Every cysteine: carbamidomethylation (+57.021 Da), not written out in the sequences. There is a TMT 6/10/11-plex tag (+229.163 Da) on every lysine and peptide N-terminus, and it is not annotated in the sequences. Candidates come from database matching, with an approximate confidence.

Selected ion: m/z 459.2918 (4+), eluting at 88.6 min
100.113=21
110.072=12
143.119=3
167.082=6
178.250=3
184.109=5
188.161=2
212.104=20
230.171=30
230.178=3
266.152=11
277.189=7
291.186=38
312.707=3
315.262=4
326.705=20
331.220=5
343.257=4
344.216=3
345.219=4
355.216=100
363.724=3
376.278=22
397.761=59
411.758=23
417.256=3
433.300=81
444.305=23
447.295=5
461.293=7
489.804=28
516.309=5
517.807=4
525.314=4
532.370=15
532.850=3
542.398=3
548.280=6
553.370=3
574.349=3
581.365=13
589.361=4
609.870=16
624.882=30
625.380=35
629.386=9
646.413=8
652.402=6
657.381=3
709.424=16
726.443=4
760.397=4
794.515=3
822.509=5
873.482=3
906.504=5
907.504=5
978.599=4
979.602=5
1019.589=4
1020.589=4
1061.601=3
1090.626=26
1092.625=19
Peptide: TLHAGIVGLPNVGK
Confidence in the match: high
Not ruled out: none close
Modifications: only the fixed ones
Mass error: +7.6 ppm
Bond coverage: 12 of 13
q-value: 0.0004
Species: Desulfitobacterium hafniense
Stretches of unproven order: L9-P10
Ion assignments: immonium H 110.072; internal PN-CO 184.109; internal PN 212.104; tag ion 230.171; b3++ 291.186; b4++ 326.705; b1 331.220; b5++ 355.216; y5-NH3++ 363.724; y1 376.278; b6++ 411.758; y2 433.300; b2 444.305; b7++ 461.293; b8++ 489.804; y3 532.370; a3 553.370; b3 581.365; y4-NH3 629.386; y4 646.413; b4 652.402; b5 709.424; y5-NH3 726.443; a6 794.515; b6 822.509; b8 978.599; b8 isotope 979.602

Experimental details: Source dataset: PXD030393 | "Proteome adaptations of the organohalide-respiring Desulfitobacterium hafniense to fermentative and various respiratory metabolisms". The sample under study is from Desulfitobacterium hafniense DCB-2. Experimental condition: strain: DCB-2; material: cells; extract: OFF-Gel peptide fraction; fraction: 12. The proteins underwent trypsin digestion. Acquired on Orbitrap Fusion Lumos with HCD.